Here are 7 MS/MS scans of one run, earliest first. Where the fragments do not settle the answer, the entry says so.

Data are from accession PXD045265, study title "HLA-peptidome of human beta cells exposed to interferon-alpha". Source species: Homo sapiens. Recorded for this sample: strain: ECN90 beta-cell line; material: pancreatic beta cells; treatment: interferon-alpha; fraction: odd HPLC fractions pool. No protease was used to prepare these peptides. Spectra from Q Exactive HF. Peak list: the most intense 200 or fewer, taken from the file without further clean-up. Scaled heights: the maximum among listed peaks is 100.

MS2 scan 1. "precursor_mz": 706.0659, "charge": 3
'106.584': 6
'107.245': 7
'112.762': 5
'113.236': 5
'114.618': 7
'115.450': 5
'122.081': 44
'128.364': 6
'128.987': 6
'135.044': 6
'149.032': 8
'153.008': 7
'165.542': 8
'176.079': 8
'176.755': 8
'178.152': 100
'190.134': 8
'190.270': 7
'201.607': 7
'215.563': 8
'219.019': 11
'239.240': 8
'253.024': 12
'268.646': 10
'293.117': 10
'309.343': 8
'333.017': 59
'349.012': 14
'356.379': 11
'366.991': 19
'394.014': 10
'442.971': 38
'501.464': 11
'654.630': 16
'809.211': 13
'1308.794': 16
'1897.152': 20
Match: not identified

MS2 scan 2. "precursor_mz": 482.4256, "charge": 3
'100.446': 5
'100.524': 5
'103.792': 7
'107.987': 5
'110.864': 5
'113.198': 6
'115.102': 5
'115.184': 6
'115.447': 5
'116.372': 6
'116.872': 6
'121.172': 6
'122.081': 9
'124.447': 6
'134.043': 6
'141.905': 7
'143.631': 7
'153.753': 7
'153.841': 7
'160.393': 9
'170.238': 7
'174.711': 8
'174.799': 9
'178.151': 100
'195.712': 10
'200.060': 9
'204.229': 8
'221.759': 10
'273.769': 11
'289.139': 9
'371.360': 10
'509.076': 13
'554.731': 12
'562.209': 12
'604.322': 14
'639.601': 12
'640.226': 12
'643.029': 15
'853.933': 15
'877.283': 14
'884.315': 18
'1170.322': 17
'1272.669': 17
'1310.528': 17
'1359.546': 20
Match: no reliable match

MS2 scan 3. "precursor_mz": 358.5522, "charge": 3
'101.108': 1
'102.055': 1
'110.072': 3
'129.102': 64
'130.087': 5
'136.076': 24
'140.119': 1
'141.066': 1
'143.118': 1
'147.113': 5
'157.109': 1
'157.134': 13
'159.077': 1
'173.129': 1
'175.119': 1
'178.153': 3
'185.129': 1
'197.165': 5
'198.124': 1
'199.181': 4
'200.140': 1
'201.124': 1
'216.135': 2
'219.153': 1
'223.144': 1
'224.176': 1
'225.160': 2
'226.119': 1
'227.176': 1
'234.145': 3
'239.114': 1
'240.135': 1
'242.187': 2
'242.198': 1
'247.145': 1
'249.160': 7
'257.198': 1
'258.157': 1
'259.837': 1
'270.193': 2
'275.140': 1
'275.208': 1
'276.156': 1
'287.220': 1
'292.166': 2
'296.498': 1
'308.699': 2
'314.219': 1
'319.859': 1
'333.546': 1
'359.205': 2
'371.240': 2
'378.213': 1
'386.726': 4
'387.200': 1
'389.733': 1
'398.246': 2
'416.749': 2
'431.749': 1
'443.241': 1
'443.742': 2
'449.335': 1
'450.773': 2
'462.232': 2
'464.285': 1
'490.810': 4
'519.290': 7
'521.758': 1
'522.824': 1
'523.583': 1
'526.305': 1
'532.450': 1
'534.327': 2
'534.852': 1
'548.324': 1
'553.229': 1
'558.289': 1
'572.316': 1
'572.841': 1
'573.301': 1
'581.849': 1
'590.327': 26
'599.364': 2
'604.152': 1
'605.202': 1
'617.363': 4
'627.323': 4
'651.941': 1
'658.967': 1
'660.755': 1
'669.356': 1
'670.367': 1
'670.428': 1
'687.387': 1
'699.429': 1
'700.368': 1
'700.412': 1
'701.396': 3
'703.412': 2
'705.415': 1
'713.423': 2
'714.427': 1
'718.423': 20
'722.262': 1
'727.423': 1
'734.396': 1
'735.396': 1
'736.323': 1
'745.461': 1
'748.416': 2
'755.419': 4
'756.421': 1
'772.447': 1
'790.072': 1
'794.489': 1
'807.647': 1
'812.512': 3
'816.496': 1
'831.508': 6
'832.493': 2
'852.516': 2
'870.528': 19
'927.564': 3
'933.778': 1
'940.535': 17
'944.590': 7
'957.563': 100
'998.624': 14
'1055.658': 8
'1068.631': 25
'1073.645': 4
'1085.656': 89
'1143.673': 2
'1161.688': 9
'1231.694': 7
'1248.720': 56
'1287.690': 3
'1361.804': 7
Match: ELIKKWEK
Match confidence: 90%
Matched intensity: 22%; Bonds covered: 7 of 7; Order not shown by the fragments: none
Annotated peaks: {"101.108": "K immonium", "102.055": "a1", "129.102": "y1-H2O", "130.087": "y1-NH3", "147.113": "y1", "234.145": "b4-NH3++", "276.156": "y2", "462.232": "y3", "464.285": "y7-NH3++", "572.316": "y4-H2O", "573.301": "y4-NH3", "590.327": "y4", "700.412": "y5-H2O", "701.396": "y5-NH3", "718.423": "y5", "831.508": "y6", "927.564": "y7-NH3", "944.590": "y7"}

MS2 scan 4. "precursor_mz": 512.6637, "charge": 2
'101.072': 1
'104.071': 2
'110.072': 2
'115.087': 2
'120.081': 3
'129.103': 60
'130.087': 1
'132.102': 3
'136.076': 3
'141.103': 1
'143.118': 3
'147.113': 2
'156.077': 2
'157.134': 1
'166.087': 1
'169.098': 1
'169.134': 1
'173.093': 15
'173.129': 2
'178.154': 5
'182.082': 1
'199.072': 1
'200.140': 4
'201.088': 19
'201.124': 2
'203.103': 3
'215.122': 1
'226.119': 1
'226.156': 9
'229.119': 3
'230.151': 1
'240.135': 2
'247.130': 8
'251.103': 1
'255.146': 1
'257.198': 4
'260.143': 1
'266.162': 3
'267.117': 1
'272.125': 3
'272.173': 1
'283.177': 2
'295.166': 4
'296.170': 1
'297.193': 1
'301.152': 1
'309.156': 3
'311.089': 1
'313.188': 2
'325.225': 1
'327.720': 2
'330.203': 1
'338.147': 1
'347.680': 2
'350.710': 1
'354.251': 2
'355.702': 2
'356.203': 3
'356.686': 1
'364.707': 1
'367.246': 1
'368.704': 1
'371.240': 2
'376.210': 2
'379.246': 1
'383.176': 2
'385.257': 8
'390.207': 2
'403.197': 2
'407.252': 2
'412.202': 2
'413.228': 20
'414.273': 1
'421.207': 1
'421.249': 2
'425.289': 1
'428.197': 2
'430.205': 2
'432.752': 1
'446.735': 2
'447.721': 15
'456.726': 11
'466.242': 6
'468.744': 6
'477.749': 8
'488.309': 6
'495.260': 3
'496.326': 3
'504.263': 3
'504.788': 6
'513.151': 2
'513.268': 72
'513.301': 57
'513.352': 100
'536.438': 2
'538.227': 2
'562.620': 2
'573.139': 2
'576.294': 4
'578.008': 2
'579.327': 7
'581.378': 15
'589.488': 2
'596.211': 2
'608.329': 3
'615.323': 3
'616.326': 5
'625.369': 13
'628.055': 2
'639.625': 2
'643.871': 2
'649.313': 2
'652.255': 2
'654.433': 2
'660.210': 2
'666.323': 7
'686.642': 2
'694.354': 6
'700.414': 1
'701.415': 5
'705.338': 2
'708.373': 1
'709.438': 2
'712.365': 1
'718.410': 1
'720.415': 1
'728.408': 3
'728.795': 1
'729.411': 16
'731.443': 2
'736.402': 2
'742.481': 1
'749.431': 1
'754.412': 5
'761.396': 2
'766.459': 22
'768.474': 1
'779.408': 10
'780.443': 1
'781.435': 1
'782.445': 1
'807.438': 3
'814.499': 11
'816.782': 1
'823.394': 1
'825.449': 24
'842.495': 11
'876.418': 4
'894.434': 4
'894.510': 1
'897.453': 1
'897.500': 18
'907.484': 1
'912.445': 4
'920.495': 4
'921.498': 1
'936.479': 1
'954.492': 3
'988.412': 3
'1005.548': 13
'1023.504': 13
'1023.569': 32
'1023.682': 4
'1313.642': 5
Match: no peptide assigned
A peptide near this m/z would explain some peaks: AEAEHKIDL (2+, m/z 513.27): y1 132.102, b2 201.088, y2 247.130, b3 272.125, y4 488.309, b5 538.227, y5 625.369, b6 666.323, y6 754.412, b7 779.408, y7 825.449, b8 894.434, y8 954.492

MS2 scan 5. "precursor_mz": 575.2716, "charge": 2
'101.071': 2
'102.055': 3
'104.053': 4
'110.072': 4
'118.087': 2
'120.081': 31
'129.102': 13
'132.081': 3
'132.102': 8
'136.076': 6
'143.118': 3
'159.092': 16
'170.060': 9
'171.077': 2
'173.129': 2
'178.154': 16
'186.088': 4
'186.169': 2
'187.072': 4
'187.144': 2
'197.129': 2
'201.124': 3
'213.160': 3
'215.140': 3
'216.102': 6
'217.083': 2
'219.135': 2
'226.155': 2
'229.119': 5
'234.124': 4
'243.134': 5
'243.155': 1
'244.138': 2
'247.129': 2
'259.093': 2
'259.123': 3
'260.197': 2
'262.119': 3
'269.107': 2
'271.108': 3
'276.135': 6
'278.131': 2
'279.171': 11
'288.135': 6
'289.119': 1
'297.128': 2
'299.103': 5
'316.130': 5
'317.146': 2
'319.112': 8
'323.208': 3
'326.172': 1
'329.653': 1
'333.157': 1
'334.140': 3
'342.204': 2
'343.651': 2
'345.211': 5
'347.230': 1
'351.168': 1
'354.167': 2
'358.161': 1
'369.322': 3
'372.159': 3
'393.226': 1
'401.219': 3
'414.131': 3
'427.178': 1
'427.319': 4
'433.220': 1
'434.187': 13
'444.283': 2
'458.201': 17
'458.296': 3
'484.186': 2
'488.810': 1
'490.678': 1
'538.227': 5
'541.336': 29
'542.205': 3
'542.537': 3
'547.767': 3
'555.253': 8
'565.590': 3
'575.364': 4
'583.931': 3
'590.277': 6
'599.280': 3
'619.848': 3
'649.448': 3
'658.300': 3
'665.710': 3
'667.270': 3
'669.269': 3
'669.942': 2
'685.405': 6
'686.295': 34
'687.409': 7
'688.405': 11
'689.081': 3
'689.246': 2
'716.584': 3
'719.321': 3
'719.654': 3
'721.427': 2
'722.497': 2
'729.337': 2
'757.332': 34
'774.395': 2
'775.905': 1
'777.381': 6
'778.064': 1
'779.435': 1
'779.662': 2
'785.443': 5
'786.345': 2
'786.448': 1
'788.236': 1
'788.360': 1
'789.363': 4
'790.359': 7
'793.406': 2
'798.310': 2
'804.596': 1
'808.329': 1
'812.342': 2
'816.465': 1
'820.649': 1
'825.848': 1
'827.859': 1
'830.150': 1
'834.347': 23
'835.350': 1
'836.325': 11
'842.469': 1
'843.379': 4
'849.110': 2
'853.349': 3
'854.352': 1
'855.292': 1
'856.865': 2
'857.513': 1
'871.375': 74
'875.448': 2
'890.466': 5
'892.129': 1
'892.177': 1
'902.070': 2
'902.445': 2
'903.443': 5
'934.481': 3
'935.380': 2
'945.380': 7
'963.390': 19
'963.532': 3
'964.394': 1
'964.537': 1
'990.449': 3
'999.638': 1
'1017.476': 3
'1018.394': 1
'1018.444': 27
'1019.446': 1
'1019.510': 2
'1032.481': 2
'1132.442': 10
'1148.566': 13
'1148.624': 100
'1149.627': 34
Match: REGDPMANFI
Match confidence: 95%
Matched intensity: 30%; Bonds covered: 6 of 9; Order not shown by the fragments: R1-D4
Annotated peaks: {"102.055": "E immonium", "104.053": "M immonium", "120.081": "F immonium", "132.102": "y1", "278.131": "b5++", "279.171": "y2", "333.157": "int(ANF)", "343.651": "b6++", "458.201": "b4", "538.227": "b5-NH3", "555.253": "b5", "658.300": "a6", "669.269": "b6-NH3", "686.295": "b6", "729.337": "a7", "757.332": "b7", "789.363": "y7-H2O", "843.379": "a8", "871.375": "b8", "990.449": "a9", "1018.444": "b9", "1019.446": "b9 13C"}

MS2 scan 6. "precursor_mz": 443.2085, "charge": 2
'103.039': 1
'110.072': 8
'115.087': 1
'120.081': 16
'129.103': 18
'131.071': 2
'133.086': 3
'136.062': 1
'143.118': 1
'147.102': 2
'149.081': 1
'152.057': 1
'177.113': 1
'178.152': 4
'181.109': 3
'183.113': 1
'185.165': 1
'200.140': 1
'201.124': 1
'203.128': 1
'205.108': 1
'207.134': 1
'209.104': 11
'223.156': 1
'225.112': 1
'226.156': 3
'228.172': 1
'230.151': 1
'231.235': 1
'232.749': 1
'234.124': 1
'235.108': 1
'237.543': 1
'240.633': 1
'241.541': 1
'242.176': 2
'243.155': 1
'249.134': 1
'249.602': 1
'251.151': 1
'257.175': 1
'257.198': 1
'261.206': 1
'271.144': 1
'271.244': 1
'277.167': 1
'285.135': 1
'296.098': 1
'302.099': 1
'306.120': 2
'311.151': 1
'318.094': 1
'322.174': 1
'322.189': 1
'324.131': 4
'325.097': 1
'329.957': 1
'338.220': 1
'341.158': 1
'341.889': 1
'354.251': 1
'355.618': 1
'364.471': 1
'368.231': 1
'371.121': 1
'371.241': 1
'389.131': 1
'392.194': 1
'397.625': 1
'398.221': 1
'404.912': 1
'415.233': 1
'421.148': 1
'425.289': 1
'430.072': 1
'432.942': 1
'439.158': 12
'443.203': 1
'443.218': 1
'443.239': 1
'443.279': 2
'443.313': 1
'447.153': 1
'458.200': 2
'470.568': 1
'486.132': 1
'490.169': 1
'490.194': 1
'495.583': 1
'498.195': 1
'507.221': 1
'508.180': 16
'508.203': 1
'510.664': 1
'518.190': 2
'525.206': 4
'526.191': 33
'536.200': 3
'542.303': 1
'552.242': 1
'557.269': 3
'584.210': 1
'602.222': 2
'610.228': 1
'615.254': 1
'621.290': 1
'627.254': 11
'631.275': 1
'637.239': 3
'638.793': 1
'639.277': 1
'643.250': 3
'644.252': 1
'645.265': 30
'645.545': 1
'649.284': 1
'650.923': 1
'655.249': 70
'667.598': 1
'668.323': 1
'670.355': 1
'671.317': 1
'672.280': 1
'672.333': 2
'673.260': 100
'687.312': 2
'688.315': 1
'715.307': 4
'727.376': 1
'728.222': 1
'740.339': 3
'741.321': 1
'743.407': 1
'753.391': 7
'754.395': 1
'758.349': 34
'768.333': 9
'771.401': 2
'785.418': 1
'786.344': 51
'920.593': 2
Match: unidentified

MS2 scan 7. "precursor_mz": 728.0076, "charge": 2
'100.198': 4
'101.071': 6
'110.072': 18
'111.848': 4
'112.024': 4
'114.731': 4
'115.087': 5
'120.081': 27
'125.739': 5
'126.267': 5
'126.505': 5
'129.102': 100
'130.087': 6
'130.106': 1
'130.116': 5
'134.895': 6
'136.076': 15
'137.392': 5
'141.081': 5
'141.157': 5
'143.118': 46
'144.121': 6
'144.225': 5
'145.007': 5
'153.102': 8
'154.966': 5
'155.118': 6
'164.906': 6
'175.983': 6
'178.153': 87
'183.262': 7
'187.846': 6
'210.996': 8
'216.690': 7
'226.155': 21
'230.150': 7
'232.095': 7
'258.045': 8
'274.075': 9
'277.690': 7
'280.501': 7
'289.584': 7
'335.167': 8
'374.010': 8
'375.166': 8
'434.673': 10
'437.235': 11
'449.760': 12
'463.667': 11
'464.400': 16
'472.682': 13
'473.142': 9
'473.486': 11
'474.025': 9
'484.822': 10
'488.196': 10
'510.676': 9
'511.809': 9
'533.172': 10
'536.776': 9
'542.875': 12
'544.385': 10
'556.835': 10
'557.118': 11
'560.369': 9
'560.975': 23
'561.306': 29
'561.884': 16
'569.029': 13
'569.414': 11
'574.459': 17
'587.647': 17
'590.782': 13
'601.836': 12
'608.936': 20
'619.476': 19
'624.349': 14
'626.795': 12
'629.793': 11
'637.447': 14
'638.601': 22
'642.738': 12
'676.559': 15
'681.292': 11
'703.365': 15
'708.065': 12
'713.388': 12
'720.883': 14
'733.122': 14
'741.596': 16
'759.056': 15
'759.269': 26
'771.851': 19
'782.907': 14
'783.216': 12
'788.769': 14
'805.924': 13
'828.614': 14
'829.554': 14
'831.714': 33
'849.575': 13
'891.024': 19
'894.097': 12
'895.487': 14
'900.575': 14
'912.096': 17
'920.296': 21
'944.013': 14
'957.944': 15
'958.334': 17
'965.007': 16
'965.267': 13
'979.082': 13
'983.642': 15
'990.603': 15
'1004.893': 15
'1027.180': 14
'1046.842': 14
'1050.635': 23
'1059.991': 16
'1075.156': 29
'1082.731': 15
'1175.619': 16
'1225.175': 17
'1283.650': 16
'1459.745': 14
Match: unknown